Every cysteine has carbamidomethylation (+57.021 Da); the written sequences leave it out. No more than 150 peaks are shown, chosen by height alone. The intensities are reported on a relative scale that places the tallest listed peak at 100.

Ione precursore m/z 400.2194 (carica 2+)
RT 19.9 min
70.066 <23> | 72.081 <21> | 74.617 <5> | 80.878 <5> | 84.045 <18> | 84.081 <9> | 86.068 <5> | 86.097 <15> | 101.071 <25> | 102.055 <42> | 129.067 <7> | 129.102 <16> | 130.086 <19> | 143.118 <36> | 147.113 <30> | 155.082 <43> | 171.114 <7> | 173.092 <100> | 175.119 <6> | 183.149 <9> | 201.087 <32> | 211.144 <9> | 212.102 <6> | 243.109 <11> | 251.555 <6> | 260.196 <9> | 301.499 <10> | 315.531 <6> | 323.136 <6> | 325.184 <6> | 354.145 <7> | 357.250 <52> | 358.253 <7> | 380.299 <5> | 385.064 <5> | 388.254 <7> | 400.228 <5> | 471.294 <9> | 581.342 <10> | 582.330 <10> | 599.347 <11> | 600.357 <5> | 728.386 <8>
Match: AEQNPLK (high)
Modified residues: none | Molecular formula: C34H58N10O12 | Precursor error: +0.8 ppm | Intensity explained: 70% | Backbone bonds with an ion: 6 of 6 | Observed mass: 798.424 Da | Order not fixed by the main ion series: none
Fragment annotation:
147.113  y1
260.196  y2
357.250  y3
471.294  y4
599.347  y5
728.386  y6
201.087  b2
129.102  y1-H2O
130.086  y1-NH3
582.330  y5-NH3
173.092  a2
183.149  internal-PL-CO
211.144  internal-PL
212.102  internal-NP
243.109  internal-QN
325.184  internal-NPL
70.066  Imm-P
84.045  Imm-E-H2O
84.081  Imm-K-NH3
86.097  Imm-L/I
101.071  Imm-Q
102.055  Imm-E
358.253  y3 13C

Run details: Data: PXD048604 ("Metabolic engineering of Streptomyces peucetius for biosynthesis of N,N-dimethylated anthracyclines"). Source organism: Streptomyces peucetius subsp. caesius. Protease used: trypsin. The instrument in this experiment was Q Exactive HF; ions were fragmented by HCD.